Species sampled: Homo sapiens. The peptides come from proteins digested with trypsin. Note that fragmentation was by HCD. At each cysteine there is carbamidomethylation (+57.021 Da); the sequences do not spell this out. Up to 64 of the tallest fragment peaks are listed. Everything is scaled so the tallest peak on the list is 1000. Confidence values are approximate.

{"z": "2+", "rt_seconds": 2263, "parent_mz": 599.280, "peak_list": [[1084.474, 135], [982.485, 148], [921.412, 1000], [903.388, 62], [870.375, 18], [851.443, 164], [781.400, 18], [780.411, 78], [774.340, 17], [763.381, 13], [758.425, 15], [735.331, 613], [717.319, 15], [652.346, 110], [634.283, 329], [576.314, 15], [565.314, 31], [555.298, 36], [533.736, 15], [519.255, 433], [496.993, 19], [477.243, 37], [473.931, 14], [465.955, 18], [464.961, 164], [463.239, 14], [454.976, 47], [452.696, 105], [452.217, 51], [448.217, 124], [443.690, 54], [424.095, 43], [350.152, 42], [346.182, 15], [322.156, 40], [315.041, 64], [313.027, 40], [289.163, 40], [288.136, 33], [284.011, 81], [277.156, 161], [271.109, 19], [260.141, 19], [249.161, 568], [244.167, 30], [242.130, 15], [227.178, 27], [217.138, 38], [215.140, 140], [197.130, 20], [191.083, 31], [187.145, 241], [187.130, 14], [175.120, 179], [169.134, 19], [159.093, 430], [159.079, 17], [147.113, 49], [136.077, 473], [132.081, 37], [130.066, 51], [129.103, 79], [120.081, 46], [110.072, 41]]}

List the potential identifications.
#1 LYWTDAGTDR 90%

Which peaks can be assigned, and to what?
y1	175.120
y4	448.217
y5	519.255
y6	634.283
y7	735.331
y8	921.412
y9	1084.474
b2	277.156
b3	463.239
y7-H2O	717.319
y8-NH3 2+	452.696
y9-H2O 2+	533.736
a2	249.161
internal-GT	159.079
internal-WT-CO	260.141
internal-WT	288.136
internal-YW-CO	322.156
internal-YW	350.152
Imm-Y	136.077
Imm-W	159.093

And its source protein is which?
Low-density lipoprotein receptor-related protein 4 (LRP4, O75096), residues 830 to 839.

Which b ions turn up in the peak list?
b2 and b3.

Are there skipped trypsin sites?
No.